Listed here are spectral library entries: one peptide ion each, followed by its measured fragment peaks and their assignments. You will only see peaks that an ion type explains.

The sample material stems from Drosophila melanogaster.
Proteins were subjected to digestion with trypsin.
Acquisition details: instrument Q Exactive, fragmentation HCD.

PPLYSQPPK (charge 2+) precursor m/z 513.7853
101.0714	14 "imm Q"
101.1077	5 "imm K"
129.1023	50 "y1-H2O+"
130.0863	25 "y1-NH3+"
136.0758	33 "imm Y"
147.1126	36 "y1+"
167.1177	6 "a2+"
195.1127	9 "b2+"
226.1543	10 "y2-H2O+"
244.1653	36 "y2+"
308.1979	7 "b3+"
323.2078	9 "y3-H2O+"
341.2181	100 "y3+"
374.2069	7 "internal PLY"
465.2574	24 "y8++"
471.2613	10 "b4+"
556.3121	8 "y5+"
558.2966	6 "b5+"
589.2976	9 "internal PLYSQ"
668.3422	7 "b6-H2O+"
686.3499	27 "b6+"
719.3710	38 "y6+"
832.4561	26 "y7+"
929.5089	23 "y8+"
Confidence: almost certain, 99%

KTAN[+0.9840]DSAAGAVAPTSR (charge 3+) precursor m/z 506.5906
112.0873	11 "imm R-NH3"
158.0921	12 "y1-NH3+"
175.1191	77 "y1+"
228.1349	9 "internal GAV"
230.6293	36 "y4++"
262.1509	8 "y2+"
363.1978	14 "y3+"
380.6767	8 "b8++"
460.2525	100 "y4+"
514.2614	9 "y5-NH3+"
531.2898	73 "y5+"
618.2720	9 "b6+"
630.3585	37 "y6+"
689.3057	25 "b7+"
758.4171	13 "y8+"
817.3681	31 "b9+"
888.4062	39 "b10+"
Confidence: highly likely, 95%

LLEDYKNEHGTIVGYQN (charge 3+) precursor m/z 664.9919
101.0713	26 "imm Q"
102.0555	7 "imm E"
110.0716	21 "imm H"
133.0608	77 "y1+"
136.0757	100 "imm Y"
159.0764	3 "internal GT"
187.1440	4 "internal TI-CO"
193.0971	18 "internal GY-CO"
199.1804	61 "a2+"
215.1380	5 "internal TI"
221.0914	8 "internal GY"
227.1752	35 "b2+"
243.1085	22 "y2-H2O+"
243.1336	5 "internal LE"
244.0925	19 "y2-NH3+"
261.1192	9 "y2+"
292.1295	6 "internal YQ"
356.2186	5 "b3+"
358.1604	4 "internal LED"
471.2457	7 "b4+"
571.7737	4 "b9++"
572.2780	5 "b9++ 13C"
580.2746	4 "y5+"
600.2897	7 "b10++"
634.3035	5 "b5+"
641.8064	16 "b11-H2O++"
650.8113	28 "b11++"
693.3582	14 "y6+"
698.3506	7 "b12-H2O++"
707.3598	7 "b12++"
785.3999	6 "b14++"
Confidence: almost certain, 99%